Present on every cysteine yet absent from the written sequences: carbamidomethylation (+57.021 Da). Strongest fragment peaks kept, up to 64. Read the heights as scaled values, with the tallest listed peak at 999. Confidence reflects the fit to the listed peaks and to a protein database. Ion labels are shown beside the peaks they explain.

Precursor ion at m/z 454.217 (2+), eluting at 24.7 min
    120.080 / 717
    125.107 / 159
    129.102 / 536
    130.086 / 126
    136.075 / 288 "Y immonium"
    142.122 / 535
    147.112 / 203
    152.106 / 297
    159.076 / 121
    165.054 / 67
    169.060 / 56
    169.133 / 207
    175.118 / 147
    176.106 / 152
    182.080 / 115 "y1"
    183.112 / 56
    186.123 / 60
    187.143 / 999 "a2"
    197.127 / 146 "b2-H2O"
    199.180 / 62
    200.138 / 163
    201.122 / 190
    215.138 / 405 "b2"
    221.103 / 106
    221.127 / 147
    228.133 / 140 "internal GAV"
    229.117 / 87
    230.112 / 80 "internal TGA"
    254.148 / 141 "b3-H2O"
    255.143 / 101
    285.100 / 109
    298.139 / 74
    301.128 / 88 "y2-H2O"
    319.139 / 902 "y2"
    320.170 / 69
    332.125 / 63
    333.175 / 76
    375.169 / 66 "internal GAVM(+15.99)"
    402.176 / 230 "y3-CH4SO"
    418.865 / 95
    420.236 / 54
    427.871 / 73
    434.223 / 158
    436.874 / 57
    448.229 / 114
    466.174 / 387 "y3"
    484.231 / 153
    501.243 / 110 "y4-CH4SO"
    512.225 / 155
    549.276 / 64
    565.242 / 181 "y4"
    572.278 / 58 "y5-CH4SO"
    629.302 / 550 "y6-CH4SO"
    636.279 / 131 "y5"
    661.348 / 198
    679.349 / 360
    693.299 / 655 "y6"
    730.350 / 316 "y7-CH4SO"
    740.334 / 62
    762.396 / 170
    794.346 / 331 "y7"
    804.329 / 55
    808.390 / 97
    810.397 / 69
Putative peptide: LTGAVM(+15.99)HY, 0.99
Modified residues: oxidation on M6
Chemical formula: C40H62N10O12S
Share of listed intensity explained: 49%
Cleavages seen: 7 of 7
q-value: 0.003
Measured neutral mass: 906.419 Da
Peptide ends: one end was not made by the enzyme

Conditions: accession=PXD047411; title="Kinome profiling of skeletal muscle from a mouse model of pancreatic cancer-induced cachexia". Source organism: Mus musculus. The sample: strain: C57BL/6J; material: quadriceps muscle; extract: multiplexed kinase inhibitor bead enrichment. enzyme=trypsin. The measurements used Q Exactive HF as the mass spectrometer and HCD for fragmentation.